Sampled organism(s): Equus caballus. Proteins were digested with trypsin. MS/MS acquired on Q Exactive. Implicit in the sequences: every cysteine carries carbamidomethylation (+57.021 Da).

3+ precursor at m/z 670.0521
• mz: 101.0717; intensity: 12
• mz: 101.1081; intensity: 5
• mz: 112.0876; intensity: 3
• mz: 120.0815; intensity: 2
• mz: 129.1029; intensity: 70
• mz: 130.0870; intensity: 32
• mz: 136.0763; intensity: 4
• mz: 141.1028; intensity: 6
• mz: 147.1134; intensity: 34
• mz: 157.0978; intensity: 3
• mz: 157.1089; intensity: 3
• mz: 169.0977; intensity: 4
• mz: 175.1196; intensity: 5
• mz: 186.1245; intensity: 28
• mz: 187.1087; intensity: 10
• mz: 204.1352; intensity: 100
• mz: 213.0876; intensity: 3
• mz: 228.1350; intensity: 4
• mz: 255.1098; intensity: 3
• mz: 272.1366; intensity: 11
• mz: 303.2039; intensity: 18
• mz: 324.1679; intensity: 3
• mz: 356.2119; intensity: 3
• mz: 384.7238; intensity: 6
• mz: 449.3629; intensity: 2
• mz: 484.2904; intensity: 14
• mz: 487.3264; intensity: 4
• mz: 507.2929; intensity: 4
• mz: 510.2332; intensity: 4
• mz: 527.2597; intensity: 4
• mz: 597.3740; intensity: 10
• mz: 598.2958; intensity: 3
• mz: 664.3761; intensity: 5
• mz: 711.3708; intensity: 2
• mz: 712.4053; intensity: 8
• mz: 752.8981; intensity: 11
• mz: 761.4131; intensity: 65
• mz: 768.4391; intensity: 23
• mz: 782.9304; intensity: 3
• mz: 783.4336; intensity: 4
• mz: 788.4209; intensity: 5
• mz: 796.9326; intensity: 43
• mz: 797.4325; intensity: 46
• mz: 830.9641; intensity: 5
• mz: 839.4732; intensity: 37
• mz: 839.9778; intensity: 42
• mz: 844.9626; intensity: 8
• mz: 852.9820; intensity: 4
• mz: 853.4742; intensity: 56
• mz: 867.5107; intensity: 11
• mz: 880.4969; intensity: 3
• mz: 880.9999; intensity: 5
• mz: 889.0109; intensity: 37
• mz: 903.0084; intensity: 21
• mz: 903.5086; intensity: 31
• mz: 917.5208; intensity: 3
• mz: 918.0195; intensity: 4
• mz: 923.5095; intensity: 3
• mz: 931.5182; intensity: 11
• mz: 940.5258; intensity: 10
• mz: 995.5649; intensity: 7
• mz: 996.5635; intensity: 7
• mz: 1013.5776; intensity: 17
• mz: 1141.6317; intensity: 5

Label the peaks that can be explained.
mz,ion
147.1134,y1 +K
204.1352,y2 +G
303.2039,y3 +V
487.3264,y5 +AL
1013.5776,y10
507.2929,y10(2+)
1141.6317,y11 +Q
272.1366,b2 +RD
484.2904,b4 +VL
597.3740,b5 +L
356.2119,b6(2+) +N
768.4391,b7 +G
384.7238,b7(2+)
867.5107,b8 +V
995.5649,b9 +Q
761.4131,b14(2+)
796.9326,b15(2+) +A
853.4742,b16(2+) +L
903.0084,b17(2+) +V
931.5182,b18(2+) +G
129.1029,y1-H2O
130.0870,y1-NH3
186.1245,y2-H2O
187.1087,y2-NH3
917.5208,y18-H2O(2+)
255.1098,b2-NH3
752.8981,b14-NH3(2+)
788.4209,b15-NH3(2+)
844.9626,b16-NH3(2+)
664.3761,prec-NH3(3+)
157.0978,internal GV
228.1350,internal LN
527.2597,internal PSRAD
598.2958,internal PSRADA
101.0717,Q immonium
101.1081,K immonium
112.0876,R-NH3 immonium
797.4325,b15(2+) isotope
903.5086,b17(2+) isotope
918.0195,y18-H2O(2+) isotope
996.5635,b9 isotope

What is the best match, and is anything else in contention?
RDVLLNGVQPSRADALVGK (99%)

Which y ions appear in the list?
y1, y2, y3, y5, y10 and y11.

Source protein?
Complement C3 (C3, A0A9L0RG95), residues 377 to 395.